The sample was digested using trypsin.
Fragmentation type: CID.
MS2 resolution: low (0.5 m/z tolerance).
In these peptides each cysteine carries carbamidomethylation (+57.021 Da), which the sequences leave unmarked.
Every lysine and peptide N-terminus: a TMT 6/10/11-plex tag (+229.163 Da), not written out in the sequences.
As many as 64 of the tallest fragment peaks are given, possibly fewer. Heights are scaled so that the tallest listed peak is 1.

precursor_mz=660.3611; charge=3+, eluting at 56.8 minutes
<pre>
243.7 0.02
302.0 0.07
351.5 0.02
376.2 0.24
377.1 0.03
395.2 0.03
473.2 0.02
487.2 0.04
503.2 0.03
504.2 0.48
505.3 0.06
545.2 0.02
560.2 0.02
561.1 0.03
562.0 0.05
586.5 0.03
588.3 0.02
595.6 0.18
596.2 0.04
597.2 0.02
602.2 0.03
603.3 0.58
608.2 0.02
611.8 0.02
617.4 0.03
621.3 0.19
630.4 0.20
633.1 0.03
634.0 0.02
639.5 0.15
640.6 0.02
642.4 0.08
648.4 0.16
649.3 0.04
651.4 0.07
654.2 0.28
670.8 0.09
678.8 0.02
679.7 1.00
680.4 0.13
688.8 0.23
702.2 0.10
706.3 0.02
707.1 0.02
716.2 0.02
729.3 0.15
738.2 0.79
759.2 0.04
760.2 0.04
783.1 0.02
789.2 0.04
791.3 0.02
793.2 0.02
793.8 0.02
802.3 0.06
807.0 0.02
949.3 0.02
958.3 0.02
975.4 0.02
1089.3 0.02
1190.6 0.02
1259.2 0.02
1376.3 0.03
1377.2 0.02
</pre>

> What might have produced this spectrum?
1) ILDDSDSNTSVVQK - 0.99

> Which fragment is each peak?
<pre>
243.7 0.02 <n/a>
302.0 0.07 <n/a>
351.5 0.02 <n/a>
376.2 0.24 <y1>
377.1 0.03 <y1 13C>
395.2 0.03 <y5^2>
473.2 0.02 <n/a>
487.2 0.04 <y2-17>
503.2 0.03 <n/a>
504.2 0.48 <y2>
505.3 0.06 <y2 13C>
545.2 0.02 <b8^2>
560.2 0.02 <n/a>
561.1 0.03 <n/a>
562.0 0.05 <n/a>
586.5 0.03 <n/a>
588.3 0.02 <n/a>
595.6 0.18 <b9^2>
596.2 0.04 <n/a>
597.2 0.02 <n/a>
602.2 0.03 <n/a>
603.3 0.58 <y3>
608.2 0.02 <n/a>
611.8 0.02 <n/a>
617.4 0.03 <n/a>
621.3 0.19 <n/a>
630.4 0.20 <b10-18^2>
633.1 0.03 <n/a>
634.0 0.02 <n/a>
639.5 0.15 <b10^2>
640.6 0.02 <n/a>
642.4 0.08 <n/a>
648.4 0.16 <n/a>
649.3 0.04 <n/a>
651.4 0.07 <n/a>
654.2 0.28 <p-18^3>
670.8 0.09 <n/a>
678.8 0.02 <n/a>
679.7 1.00 <b11-18^2>
680.4 0.13 <n/a>
688.8 0.23 <b11^2>
702.2 0.10 <y4>
706.3 0.02 <n/a>
707.1 0.02 <n/a>
716.2 0.02 <n/a>
729.3 0.15 <b12-18^2>
738.2 0.79 <b12^2>
759.2 0.04 <n/a>
760.2 0.04 <n/a>
783.1 0.02 <n/a>
789.2 0.04 <n/a>
791.3 0.02 <n/a>
793.2 0.02 <n/a>
793.8 0.02 <n/a>
802.3 0.06 <b13^2>
807.0 0.02 <n/a>
949.3 0.02 <n/a>
958.3 0.02 <n/a>
975.4 0.02 <b7>
1089.3 0.02 <n/a>
1190.6 0.02 <n/a>
1259.2 0.02 <n/a>
1376.3 0.03 <n/a>
1377.2 0.02 <n/a>
</pre>

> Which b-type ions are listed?
b7, b8, b9, b10, b11, b12 and b13.